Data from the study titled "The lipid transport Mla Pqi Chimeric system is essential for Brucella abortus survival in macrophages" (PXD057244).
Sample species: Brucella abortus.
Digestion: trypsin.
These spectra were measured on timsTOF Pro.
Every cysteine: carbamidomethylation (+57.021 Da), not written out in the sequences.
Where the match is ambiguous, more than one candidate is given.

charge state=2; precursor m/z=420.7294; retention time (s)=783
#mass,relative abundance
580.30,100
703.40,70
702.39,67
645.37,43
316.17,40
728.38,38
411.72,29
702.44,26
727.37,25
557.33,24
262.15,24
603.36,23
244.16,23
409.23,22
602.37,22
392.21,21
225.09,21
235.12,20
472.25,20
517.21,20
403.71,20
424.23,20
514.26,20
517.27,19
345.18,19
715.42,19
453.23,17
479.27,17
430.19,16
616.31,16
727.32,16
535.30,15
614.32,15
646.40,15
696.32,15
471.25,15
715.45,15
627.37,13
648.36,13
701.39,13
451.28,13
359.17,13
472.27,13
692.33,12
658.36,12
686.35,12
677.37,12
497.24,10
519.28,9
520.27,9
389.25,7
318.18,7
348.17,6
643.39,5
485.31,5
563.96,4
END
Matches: {"LFGNPHR": "high, 90%"}
Molecular formula: C38H57N13O9
Precursor mass error: +4.8 ppm
Share of listed intensity explained: 18%
Cleavages seen: 4 of 6
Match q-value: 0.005
Organism: Brucella abortus
Neutral mass: 839.444 Da
Order not fixed by the main ion series: P5-R7
Peak assignments:
318.18  b3
392.21  y3-NH3
409.23  y3
411.72  precursor-H2O(2+)
580.30  y5
727.37  y6